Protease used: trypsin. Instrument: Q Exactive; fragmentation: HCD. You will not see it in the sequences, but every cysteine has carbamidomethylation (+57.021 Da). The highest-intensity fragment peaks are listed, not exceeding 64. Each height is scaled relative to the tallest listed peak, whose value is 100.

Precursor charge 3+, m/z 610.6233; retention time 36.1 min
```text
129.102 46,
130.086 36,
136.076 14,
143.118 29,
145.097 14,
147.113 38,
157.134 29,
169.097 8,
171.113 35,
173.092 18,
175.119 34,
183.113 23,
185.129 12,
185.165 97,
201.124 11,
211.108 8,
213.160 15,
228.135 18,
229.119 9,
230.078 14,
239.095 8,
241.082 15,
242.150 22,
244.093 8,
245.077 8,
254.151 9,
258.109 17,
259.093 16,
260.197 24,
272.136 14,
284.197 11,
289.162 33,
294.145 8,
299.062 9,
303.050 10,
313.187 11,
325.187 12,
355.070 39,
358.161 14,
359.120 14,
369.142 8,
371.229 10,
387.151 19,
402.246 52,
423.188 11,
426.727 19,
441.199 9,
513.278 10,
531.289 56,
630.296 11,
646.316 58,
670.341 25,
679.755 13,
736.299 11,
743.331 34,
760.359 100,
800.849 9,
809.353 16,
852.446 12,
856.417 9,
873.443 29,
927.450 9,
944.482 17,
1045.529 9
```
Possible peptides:
1. VIDQDASGFIEVEELK and a calcium ion in place of two protons (+37.947 Da), position not fixed by the fragments (toss-up, 40%)
Interpreted peaks:
```text
129.102 46 (y1-H2O),
130.086 36 (y1-NH3),
136.076 14 (unknown),
143.118 29 (unknown),
145.097 14 (unknown),
147.113 38 (y1),
157.134 29 (unknown),
169.097 8 (unknown),
171.113 35 (unknown),
173.092 18 (unknown),
175.119 34 (unknown),
183.113 23 (unknown),
185.129 12 (unknown),
185.165 97 (a2),
201.124 11 (unknown),
211.108 8 (unknown),
213.160 15 (b2),
228.135 18 (unknown),
229.119 9 (unknown),
230.078 14 (unknown),
239.095 8 (unknown),
241.082 15 (unknown),
242.150 22 (unknown),
244.093 8 (unknown),
245.077 8 (unknown),
254.151 9 (unknown),
258.109 17 (unknown),
259.093 16 (unknown),
260.197 24 (y2),
272.136 14 (unknown),
284.197 11 (unknown),
289.162 33 (unknown),
294.145 8 (unknown),
299.062 9 (unknown),
303.050 10 (unknown),
313.187 11 (unknown),
325.187 12 (unknown),
355.070 39 (unknown),
358.161 14 (int VEE),
359.120 14 (int DQD),
369.142 8 (unknown),
371.229 10 (y3-H2O),
387.151 19 (unknown),
402.246 52 (unknown),
423.188 11 (unknown),
426.727 19 (unknown),
441.199 9 (unknown),
513.278 10 (unknown),
531.289 56 (unknown),
630.296 11 (y11²⁺),
646.316 58 (unknown),
670.341 25 (unknown),
679.755 13 (unknown),
736.299 11 (unknown),
743.331 34 (y13-NH3²⁺),
760.359 100 (unknown),
800.849 9 (unknown),
809.353 16 (y14²⁺),
852.446 12 (unknown),
856.417 9 (unknown),
873.443 29 (unknown),
927.450 9 (unknown),
944.482 17 (unknown),
1045.529 9 (unknown)
```